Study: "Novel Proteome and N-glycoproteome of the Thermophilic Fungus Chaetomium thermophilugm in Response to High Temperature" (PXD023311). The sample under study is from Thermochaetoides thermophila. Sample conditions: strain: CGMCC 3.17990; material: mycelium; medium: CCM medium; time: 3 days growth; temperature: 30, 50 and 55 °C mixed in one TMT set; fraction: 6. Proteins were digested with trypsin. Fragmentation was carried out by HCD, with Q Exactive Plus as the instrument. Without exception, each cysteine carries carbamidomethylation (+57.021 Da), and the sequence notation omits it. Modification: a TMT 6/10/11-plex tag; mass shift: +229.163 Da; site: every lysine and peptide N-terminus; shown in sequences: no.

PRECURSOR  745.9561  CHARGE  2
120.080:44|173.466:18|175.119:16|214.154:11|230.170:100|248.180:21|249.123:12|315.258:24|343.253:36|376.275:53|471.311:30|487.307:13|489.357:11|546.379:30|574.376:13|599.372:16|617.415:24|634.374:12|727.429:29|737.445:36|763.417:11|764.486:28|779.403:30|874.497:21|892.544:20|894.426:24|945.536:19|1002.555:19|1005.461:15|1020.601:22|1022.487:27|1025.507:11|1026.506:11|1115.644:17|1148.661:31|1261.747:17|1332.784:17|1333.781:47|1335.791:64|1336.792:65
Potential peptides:
1) IQQQFAGLK, probability 99%
Molecular formula: C63[13C]8H117N15[15N]2O17
Monoisotopic mass: 1489.9022 Da
Precursor error: -3.1 ppm
Intensity explained: 57%
Backbone bonds with an ion: 8 of 8
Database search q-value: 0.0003
From protein: Pre-mRNA splicing factor prp1-like protein (CTHT_0051060, G0SDA3)
Position in protein: 133-141
Neutral mass: 1489.898 Da
Order not fixed by the main ion series: none
Ion assignments: 376.275: y1, 489.357: y2, 546.379: y3, 617.415: y4, 764.486: y5, 892.544: y6, 1020.601: y7, 1148.661: y8, 343.253: b1, 471.311: b2, 599.372: b3, 727.429: b4, 874.497: b5, 945.536: b6, 1002.555: b7, 1115.644: b8, 315.258: a1, 737.445: prec-NH3 2+, 120.080: F immonium, 230.170: intact tag